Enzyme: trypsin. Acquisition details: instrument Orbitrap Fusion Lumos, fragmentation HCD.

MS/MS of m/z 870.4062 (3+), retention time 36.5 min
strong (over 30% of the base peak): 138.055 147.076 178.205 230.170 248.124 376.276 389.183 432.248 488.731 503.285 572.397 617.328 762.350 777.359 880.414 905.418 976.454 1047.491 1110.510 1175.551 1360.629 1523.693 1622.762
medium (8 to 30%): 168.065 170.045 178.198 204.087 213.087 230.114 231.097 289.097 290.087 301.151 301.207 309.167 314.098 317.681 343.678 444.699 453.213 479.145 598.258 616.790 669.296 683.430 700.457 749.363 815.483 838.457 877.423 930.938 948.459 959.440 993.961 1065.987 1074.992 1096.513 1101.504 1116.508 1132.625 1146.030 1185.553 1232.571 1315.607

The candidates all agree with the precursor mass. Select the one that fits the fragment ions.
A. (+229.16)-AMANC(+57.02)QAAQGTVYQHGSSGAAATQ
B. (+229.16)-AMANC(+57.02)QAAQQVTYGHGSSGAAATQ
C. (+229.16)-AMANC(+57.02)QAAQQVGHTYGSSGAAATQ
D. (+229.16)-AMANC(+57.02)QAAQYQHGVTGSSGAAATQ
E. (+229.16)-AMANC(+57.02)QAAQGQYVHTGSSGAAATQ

E, namely (+229.16)-AMANC(+57.02)QAAQGQYVHTGSSGAAATQ.

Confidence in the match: 0.99
Ion assignments: 147.076 -> y1+, 230.114 -> y2-H2O+, 230.170 -> cleaved tag, 231.097 -> y2-NH3+, 248.124 -> y2+, 289.097 -> internal C(+57.02)Q, 301.151 -> y3-H2O+, 301.207 -> b1+, 432.248 -> b2+, 503.285 -> b3+, 617.328 -> b4+, 749.363 -> a5+, 777.359 -> b5+, 877.423 -> a6+, 880.414 -> b14++, 905.418 -> b6+, 930.938 -> b15++, 948.459 -> a7+, 959.440 -> b16++, 976.454 -> b7+, 993.961 -> b17-H2O++, 1047.491 -> b8+, 1065.987 -> b19-H2O++, 1074.992 -> b19++, 1101.504 -> b20-H2O++, 1110.510 -> b20++, 1146.030 -> b21++, 1175.551 -> b9+, 1232.571 -> b10+, 1360.629 -> b11+, 1523.693 -> b12+, 1622.762 -> b13+